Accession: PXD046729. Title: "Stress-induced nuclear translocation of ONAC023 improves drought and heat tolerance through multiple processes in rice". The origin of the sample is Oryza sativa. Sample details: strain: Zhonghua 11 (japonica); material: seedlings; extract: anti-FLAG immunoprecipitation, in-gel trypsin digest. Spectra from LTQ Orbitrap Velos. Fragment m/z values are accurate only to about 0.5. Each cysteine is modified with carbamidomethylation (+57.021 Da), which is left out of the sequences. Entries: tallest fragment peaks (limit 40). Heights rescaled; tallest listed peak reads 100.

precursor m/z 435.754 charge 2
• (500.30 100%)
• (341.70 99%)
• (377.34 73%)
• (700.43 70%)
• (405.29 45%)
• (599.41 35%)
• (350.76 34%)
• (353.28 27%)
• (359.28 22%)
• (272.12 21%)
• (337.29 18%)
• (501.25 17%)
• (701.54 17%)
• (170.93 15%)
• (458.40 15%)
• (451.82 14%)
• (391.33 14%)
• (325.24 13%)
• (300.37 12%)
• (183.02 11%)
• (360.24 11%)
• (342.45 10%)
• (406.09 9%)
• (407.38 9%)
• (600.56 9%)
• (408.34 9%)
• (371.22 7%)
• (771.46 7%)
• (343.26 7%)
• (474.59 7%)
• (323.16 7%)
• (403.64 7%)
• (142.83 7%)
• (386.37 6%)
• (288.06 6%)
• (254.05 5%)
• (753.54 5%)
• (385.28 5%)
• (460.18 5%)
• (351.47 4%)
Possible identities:
1) K(+42.01)ISDLPR (0.65)
2) (+42.01)-KISDLPR (0.25)
Observed mass: 869.493 Da
Ions assigned, taking the likeliest candidate:
| m/z | ion |
|---|---|
| 500.30 | y4 |
| 700.43 | y6 |
| 599.41 | b5 |
| 350.76 | y6++ |
| 353.28 | b3-H2O |
| 272.12 | y2 |
| 501.25 | y4 M+1 |
| 701.54 | y6 M+1 |
| 300.37 | b5++ |
| 600.56 | b5 M+1 |
| 371.22 | b3 |
| 254.05 | y2-H2O |
| 385.28 | y3 |